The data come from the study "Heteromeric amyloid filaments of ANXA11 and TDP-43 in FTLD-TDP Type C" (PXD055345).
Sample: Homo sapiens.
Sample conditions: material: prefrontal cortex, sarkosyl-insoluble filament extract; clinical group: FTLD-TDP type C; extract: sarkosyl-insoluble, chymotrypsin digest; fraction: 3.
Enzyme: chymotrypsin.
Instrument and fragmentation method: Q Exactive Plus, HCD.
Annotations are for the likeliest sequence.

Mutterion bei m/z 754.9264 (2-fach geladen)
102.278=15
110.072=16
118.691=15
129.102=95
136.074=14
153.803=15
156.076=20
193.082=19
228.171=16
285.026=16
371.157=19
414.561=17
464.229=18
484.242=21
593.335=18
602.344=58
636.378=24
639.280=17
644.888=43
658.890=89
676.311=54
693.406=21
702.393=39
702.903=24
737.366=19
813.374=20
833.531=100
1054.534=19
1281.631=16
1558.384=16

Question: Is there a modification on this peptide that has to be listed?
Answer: No, nothing to report.

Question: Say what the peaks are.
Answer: 193.08 = y2 +SS; 464.23 = y5 +TGI; 676.31 = y7 +PD; 813.37 = y8 +H; 228.17 = b2 +KV; 833.53 = b7; 602.34 = b11^2; 658.89 = b12^2 +I; 702.39 = b13^2 +S; 593.34 = b11-H2O^2; 693.41 = b13-H2O^2; 371.16 = int(PDTG); 484.24 = int(PDTGI); 110.07 = imm(H)

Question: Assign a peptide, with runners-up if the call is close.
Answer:
* KVLKQVHPDTGISS: 99%

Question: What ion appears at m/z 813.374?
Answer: m/z 813.374 represents y8, namely the last 8 residues (HPDTGISS), charge 1+.